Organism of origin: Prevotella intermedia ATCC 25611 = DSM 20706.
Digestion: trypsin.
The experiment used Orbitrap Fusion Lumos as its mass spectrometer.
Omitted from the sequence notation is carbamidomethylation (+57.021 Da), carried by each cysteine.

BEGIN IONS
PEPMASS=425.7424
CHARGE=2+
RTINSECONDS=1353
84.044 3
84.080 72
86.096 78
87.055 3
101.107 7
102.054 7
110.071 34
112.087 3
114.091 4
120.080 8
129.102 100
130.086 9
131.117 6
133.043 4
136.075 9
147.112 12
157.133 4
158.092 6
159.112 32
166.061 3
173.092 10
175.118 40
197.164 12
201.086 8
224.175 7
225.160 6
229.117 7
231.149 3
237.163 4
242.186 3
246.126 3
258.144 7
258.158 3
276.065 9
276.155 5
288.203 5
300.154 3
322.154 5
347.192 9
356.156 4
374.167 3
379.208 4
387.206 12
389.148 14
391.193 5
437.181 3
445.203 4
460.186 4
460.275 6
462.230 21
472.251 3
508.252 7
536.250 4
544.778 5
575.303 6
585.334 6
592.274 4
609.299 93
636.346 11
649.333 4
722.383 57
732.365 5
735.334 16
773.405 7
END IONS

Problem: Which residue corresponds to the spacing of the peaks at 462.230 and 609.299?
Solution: Difference 147.069, in line with phenylalanine (F) (residue mass 147.068).

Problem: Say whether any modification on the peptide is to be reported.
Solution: No, nothing to report.

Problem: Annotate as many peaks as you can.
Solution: y1 (175.118), y3 (391.193), y4 (462.230), y5 (609.299), y6 (722.383), b2 (242.186), y1-NH3 (158.092), y3-NH3 (374.167), y4-NH3 (445.203), y5-NH3 (592.274), b2-H2O (224.175), b2-NH3 (225.160), a1 (101.107), Imm-K-NH3 (84.080), Imm-L/I (86.096), Imm-R-NH3 (112.087), Imm-F (120.080)

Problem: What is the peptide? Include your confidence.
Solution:
* KLFATDR, probability 99%
Further peaks fit a co-eluting peptide: ICDLAEK/2 at m/z 424.71, with y1 (147.112), y2 (276.155), y3 (347.192), b3 (389.148), y4 (460.275), y5 (575.303), y6 (735.334)